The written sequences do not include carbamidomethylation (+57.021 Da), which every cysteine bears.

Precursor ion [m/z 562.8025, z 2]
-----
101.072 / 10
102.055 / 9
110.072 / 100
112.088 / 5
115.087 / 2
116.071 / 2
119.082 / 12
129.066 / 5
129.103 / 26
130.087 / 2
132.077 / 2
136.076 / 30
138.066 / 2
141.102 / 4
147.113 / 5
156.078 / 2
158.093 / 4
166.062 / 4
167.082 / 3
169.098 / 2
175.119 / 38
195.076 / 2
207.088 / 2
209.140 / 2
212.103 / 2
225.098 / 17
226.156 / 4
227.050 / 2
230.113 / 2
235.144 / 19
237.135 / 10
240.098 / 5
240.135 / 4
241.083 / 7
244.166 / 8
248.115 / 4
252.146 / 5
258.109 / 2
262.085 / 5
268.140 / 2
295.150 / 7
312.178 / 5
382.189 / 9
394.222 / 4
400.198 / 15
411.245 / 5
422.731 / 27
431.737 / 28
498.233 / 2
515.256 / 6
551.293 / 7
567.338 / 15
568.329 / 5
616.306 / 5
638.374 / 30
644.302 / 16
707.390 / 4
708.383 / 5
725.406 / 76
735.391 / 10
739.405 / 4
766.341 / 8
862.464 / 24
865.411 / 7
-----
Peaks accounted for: {"AG-CO internal": 101.072, "immonium H": 110.072, "immonium R-NH3": 112.088, "AG internal": 129.066, "immonium Y": 136.076, "y1-NH3": 158.093, "y1": 175.119, "HS-H2O internal": 207.088, "VH-CO internal": 209.140, "HS internal": 225.098, "a2": 235.144, "VH internal": 237.135, "y2-NH3": 295.150, "y2": 312.178, "b3-H2O": 382.189, "y3-NH3": 394.222, "b3": 400.198, "y3": 411.245, "y8-H2O++": 422.731, "y8++": 431.737, "y5": 567.338, "y6": 638.374, "y7-H2O": 707.390, "y7-NH3": 708.383, "y7": 725.406, "y8": 862.464}
Peptide matches:
* YVHSAGVVHR [high]
Formula: C50H77N17O13
Intensity explained: 71%
Bonds covered: 7 of 9
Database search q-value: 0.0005
Protein: Mitogen-activated protein kinase hog-1 (hog-1, Q96TL5)
Location: 131-140
Organism: Neurospora crassa
Observed mass: 1123.590 Da
Order taken from the database: Y1-V2, G6-V7

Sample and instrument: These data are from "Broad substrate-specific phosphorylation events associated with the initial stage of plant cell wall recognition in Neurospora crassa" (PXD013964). Sample from Neurospora crassa. Proteolysis: trypsin. Spectra from Q Exactive.